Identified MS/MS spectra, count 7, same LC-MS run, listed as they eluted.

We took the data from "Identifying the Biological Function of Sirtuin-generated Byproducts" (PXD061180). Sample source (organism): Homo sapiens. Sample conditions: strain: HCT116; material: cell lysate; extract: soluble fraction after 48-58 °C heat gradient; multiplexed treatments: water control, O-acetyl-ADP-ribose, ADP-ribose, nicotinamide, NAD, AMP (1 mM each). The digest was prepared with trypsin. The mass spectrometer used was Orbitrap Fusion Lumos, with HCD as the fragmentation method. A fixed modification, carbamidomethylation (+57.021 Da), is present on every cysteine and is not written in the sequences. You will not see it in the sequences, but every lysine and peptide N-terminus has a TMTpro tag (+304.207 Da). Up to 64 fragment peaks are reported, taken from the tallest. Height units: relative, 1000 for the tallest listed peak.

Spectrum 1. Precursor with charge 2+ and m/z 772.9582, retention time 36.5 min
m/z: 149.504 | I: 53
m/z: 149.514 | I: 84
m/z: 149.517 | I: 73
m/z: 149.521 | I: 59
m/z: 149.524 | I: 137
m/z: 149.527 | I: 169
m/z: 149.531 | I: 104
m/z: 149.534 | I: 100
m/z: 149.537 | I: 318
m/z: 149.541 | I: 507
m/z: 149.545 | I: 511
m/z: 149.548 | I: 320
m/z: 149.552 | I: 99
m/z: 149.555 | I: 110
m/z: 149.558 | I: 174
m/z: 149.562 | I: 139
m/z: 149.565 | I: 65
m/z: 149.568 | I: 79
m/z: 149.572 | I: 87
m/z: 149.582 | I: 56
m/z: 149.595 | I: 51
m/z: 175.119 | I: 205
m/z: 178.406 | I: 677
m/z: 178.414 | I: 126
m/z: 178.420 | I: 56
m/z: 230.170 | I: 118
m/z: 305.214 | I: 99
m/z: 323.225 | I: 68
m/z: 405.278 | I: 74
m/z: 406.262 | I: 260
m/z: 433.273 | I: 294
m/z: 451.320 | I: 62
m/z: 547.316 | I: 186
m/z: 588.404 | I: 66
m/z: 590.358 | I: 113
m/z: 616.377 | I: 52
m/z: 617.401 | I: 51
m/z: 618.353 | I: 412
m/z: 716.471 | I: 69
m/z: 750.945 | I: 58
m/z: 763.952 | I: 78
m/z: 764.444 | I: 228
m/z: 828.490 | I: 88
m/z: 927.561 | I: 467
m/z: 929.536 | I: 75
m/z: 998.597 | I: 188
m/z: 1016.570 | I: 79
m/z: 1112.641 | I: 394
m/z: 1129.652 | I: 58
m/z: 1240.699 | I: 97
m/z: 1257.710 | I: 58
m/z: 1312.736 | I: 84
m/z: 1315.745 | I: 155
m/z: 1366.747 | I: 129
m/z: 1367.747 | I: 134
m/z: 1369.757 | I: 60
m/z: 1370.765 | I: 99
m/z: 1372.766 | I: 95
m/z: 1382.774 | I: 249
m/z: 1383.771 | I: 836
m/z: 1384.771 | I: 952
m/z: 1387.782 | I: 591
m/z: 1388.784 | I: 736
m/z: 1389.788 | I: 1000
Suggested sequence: QNAPLTSIQIR
Estimated confidence: very strong, 99%
Mods: only the fixed ones; Monoisotopic mass: 1543.9007 Da; Matched intensity: 24%; Source protein: Protein NEDD1 (NEDD1, Q8NHV4); Neutral mass: 1543.902 Da; Residues whose order the peaks leave open: P4-L5
Assigned peaks: 175.119 (y1), 305.214 (whole tag), 405.278 (a1), 433.273 (b1), 547.316 (b2), 590.358 (a3), 616.377 (y5), 618.353 (b3), 763.952 (precursor-H2O++), 764.444 (precursor-NH3++), 828.490 (b5), 927.561 (y8), 929.536 (b6), 998.597 (y9), 1016.570 (b7), 1112.641 (y10), 1129.652 (b8), 1257.710 (b9)

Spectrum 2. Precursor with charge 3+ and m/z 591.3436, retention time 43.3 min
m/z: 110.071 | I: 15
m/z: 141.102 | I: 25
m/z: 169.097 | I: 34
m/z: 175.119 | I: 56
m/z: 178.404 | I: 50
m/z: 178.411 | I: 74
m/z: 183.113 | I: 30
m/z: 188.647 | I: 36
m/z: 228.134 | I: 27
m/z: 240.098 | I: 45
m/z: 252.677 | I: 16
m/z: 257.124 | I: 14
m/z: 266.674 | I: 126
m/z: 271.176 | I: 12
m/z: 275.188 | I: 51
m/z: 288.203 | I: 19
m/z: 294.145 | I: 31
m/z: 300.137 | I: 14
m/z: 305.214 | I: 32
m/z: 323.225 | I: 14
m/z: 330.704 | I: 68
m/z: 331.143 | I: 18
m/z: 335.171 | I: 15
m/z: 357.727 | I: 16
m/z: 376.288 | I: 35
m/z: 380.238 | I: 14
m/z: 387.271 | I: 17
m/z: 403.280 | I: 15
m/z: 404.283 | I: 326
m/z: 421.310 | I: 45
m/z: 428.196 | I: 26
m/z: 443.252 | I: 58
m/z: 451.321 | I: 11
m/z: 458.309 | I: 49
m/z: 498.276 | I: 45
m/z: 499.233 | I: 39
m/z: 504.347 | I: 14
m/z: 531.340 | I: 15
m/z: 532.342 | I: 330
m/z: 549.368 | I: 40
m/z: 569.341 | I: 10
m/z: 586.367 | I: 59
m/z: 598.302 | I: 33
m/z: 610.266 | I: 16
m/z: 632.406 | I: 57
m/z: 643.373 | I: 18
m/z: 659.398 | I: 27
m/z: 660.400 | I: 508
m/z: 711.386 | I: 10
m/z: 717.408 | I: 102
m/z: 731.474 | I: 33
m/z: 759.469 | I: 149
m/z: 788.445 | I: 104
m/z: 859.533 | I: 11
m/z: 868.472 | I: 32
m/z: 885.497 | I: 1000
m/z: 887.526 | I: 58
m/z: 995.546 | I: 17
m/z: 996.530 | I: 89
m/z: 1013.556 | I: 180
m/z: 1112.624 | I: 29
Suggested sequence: VQQVQPAMQAVIR
Estimated confidence: very strong, 99%
Mods: only the fixed ones; Monoisotopic mass: 1771.0099 Da; Matched intensity: 81%; Source protein: Protein Niban 2 (NIBAN2, Q96TA1); Neutral mass: 1771.009 Da; Residues whose order the peaks leave open: none
Assigned peaks: 141.102 (internal-PA-CO), 169.097 (internal-PA), 175.119 (y1), 228.134 (internal-QV), 257.124 (internal-QQ), 271.176 (y2-NH3), 288.203 (y2), 300.137 (internal-PAM), 305.214 (whole tag), 331.143 (internal-AMQ), 376.288 (a1), 387.271 (y3), 404.283 (b1), 428.196 (internal-QPAM), 443.252 (y8++), 458.309 (y4), 499.233 (internal-PAMQA), 504.347 (a2), 532.342 (b2), 569.341 (y5-NH3), 586.367 (y5), 598.302 (internal-PAMQAV), 632.406 (a3), 643.373 (b3-NH3), 660.400 (b3), 717.408 (y6), 731.474 (a4), 759.469 (b4), 788.445 (y7), 859.533 (a5), 868.472 (y8-NH3), 885.497 (y8), 887.526 (b5), 996.530 (y9-NH3), 1013.556 (y9), 1112.624 (y10)

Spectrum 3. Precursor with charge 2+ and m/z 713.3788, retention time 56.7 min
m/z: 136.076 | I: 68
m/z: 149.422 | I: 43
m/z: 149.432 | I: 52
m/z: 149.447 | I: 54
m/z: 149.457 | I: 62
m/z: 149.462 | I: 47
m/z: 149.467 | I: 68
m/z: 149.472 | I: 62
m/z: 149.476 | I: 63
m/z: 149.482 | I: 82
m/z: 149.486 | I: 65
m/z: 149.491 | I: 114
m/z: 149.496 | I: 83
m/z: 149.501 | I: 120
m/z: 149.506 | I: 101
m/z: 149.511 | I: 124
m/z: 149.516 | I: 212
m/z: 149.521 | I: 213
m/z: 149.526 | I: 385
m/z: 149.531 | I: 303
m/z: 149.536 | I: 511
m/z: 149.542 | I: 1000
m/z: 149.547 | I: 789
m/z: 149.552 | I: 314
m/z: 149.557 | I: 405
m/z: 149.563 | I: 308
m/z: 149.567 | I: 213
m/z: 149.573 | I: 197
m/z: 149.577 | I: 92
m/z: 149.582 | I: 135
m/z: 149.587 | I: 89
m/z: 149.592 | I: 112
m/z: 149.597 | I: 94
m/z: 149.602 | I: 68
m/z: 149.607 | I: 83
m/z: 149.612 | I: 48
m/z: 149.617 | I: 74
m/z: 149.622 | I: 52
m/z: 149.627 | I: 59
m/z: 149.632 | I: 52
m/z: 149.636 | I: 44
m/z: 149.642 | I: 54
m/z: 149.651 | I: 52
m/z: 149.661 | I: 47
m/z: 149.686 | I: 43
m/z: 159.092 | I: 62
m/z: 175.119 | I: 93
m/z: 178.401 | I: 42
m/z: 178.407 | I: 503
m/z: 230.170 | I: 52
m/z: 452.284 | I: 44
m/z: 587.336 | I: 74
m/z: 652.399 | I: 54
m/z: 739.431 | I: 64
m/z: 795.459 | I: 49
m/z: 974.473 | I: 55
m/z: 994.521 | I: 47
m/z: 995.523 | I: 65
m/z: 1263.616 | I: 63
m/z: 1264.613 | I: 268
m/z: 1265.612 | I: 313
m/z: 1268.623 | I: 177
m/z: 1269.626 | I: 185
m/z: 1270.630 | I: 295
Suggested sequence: FTVSWYYR
Estimated confidence: strong, 90%
Mods: only the fixed ones; Monoisotopic mass: 1424.7413 Da; Matched intensity: 5%; Source protein: Prostaglandin F2 receptor negative regulator (PTGFRN, Q9P2B2); Neutral mass: 1424.743 Da; Residues whose order the peaks leave open: T2-V3, W5-Y7
Assigned peaks: 136.076 (immonium Y), 159.092 (immonium W), 175.119 (y1), 452.284 (b1), 652.399 (b3), 739.431 (b4), 974.473 (y7)

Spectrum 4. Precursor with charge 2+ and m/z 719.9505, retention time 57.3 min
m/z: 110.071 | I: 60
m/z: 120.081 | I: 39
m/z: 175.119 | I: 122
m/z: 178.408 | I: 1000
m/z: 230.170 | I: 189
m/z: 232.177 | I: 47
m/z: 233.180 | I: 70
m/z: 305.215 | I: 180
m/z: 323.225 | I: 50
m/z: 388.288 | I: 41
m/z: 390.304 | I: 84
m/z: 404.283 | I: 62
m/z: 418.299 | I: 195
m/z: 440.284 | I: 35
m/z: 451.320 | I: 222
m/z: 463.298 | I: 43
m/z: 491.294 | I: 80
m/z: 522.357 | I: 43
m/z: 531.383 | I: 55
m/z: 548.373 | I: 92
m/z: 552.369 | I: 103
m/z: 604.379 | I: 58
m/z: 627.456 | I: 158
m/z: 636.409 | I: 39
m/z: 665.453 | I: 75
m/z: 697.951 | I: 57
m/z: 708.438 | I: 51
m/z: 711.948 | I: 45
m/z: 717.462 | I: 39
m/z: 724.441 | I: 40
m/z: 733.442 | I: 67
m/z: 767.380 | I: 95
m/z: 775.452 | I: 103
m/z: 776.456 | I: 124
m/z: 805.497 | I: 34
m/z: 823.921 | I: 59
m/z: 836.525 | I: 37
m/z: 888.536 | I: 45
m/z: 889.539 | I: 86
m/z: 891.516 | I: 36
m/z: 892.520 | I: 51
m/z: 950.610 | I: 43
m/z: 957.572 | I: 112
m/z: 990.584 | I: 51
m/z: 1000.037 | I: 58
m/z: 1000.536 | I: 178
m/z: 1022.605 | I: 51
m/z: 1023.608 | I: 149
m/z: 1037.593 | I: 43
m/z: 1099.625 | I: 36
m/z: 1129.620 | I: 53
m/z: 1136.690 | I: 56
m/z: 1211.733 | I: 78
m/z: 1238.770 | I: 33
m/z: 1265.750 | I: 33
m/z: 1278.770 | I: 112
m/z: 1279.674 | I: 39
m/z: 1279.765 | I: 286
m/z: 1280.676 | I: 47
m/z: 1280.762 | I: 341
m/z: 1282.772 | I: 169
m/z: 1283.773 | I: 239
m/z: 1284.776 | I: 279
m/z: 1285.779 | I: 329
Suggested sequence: WLLSSPK
Estimated confidence: strong, 90%
Mods: only the fixed ones; Monoisotopic mass: 1437.8841 Da; Matched intensity: 10%; Source protein: Integrator complex assembly factor BRAT1 (BRAT1, Q6PJG6); Neutral mass: 1437.886 Da; Residues whose order the peaks leave open: none
Assigned peaks: 305.215 (whole tag), 451.320 (y1), 463.298 (a1), 491.294 (b1), 548.373 (y2), 604.379 (b2), 717.462 (b3)

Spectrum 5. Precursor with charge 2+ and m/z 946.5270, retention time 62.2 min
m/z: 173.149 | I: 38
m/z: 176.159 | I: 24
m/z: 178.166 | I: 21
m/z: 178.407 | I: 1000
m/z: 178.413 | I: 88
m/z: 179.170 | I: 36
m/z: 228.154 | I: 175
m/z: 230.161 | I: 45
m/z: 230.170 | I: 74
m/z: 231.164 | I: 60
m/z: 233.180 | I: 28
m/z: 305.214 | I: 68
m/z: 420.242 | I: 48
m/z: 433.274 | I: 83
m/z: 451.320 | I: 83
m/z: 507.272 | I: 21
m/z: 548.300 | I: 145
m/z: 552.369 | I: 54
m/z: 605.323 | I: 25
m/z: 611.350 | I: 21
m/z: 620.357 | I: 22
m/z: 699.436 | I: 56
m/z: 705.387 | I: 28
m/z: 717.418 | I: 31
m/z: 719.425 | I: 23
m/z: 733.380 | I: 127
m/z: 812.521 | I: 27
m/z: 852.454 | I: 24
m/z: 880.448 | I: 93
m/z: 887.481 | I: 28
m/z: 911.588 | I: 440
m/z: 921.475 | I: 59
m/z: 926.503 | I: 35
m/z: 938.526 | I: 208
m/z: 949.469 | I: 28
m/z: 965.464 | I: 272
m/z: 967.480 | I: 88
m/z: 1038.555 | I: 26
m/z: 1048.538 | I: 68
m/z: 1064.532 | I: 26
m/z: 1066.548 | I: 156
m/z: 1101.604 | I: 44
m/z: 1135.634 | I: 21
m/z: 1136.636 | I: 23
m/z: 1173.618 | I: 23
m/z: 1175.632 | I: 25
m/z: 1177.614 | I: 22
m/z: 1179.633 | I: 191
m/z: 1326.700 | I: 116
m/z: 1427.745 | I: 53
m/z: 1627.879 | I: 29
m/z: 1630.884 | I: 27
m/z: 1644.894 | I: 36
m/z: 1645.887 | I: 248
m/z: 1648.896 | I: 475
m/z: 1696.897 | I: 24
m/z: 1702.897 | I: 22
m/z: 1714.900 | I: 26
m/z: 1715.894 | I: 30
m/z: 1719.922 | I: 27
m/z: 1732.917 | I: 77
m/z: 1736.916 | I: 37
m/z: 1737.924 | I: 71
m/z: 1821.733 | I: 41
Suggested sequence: DSLVSSLQFCK
Estimated confidence: strong, 90%
Mods: only the fixed ones; Monoisotopic mass: 1891.0370 Da; Matched intensity: 5%; Source protein: Cleavage and polyadenylation specificity factor subunit 2 (CPSF2, Q9P2I0); Neutral mass: 1891.039 Da; Residues whose order the peaks leave open: S5-F9
Assigned peaks: 305.214 (whole tag), 420.242 (b1), 451.320 (y1), 507.272 (b2), 611.350 (y2), 620.357 (b3), 719.425 (b4), 1173.618 (y7)

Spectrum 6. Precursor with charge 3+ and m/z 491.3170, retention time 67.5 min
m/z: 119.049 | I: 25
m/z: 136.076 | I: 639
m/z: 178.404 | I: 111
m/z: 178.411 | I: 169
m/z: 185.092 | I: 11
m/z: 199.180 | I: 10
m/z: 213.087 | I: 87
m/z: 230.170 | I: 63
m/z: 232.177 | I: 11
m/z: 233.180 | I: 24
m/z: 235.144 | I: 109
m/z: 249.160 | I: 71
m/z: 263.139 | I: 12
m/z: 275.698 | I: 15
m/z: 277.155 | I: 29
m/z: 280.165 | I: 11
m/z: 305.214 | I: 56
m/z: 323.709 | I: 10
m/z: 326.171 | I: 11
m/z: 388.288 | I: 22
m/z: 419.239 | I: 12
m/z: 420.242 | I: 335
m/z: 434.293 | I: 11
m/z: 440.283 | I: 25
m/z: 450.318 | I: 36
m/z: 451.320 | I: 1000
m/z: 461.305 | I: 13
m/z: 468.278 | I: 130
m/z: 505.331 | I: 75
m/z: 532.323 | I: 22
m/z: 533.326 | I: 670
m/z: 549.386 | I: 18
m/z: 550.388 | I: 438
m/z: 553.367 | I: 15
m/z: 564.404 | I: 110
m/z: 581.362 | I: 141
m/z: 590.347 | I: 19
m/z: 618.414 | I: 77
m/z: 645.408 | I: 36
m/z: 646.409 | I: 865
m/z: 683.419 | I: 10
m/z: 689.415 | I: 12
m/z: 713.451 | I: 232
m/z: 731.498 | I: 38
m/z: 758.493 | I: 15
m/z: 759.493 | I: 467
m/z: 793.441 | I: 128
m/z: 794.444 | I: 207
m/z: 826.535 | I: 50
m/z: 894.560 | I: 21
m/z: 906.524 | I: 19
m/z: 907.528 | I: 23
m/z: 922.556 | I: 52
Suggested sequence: DIILYVK
Estimated confidence: very strong, 99%
Mods: only the fixed ones; Monoisotopic mass: 1470.9307 Da; Matched intensity: 77%; Source protein: eIF5-mimic protein 2 (BZW1, Q7L1Q6); Neutral mass: 1470.929 Da; Residues whose order the peaks leave open: none
Assigned peaks: 136.076 (immonium Y), 235.144 (internal-YV-CO), 249.160 (internal-LY-CO), 263.139 (internal-YV), 275.698 (y2++), 277.155 (internal-LY), 305.214 (whole tag), 420.242 (b1), 434.293 (y1-NH3), 451.320 (y1), 505.331 (a2), 533.326 (b2), 550.388 (y2), 618.414 (a3), 646.409 (b3), 713.451 (y3), 731.498 (a4), 759.493 (b4), 826.535 (y4), 894.560 (a5), 922.556 (b5)

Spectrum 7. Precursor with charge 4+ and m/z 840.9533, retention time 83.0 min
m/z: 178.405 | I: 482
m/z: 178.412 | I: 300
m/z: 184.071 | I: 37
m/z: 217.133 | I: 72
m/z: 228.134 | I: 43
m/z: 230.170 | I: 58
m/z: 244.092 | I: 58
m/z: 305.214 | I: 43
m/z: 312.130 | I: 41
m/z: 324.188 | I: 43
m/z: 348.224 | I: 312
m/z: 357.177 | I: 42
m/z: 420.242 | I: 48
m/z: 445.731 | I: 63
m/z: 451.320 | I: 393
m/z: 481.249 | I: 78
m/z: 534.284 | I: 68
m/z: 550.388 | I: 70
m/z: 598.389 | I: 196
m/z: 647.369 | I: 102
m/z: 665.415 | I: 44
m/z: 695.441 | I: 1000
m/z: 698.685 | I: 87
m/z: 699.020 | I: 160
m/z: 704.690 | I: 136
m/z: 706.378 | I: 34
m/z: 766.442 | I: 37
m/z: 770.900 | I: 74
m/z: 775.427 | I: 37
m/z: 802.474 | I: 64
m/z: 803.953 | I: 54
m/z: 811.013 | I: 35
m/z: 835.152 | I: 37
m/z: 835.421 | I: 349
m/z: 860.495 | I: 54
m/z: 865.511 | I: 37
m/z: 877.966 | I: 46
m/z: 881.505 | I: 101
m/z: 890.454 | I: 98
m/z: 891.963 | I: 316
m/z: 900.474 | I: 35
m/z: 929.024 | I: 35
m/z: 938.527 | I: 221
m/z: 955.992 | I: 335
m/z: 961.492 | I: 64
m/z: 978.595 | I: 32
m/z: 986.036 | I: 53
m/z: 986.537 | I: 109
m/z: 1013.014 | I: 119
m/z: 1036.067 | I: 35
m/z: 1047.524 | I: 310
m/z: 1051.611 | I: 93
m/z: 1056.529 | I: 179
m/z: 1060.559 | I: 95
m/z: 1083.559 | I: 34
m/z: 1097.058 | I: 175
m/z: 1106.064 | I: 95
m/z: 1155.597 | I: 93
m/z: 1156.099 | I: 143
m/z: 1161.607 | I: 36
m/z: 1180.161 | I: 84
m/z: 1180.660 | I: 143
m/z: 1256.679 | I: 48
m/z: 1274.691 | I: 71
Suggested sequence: DNIQDAVTIHEEIQNSVVLGGEPFK
Estimated confidence: very strong, 99%
Mods: only the fixed ones; Monoisotopic mass: 3359.7858 Da; Matched intensity: 68%; Source protein: Zinc finger FYVE domain-containing protein 16 (ZFYVE16, Q7Z3T8); Neutral mass: 3359.784 Da; Residues whose order the peaks leave open: G21-E22
Assigned peaks: 228.134 (internal-NI), 244.092 (internal-QD), 305.214 (whole tag), 348.224 (y3++), 357.177 (internal-IQD), 420.242 (b1), 451.320 (y1), 534.284 (b2), 598.389 (y2), 647.369 (b3), 695.441 (y3), 706.378 (b10++), 770.900 (b11++), 775.427 (b4), 835.421 (b12++), 881.505 (y5), 890.454 (b5), 891.963 (b13++), 938.527 (y6), 955.992 (b14++), 961.492 (b6), 1013.014 (b15++), 1047.524 (b16-H2O++), 1051.611 (y7), 1056.529 (b16++), 1060.559 (b7), 1097.058 (b17-H2O++), 1106.064 (b17++), 1155.597 (b18++), 1156.099 (b18++ M+1), 1161.607 (b8), 1256.679 (b9-H2O), 1274.691 (b9)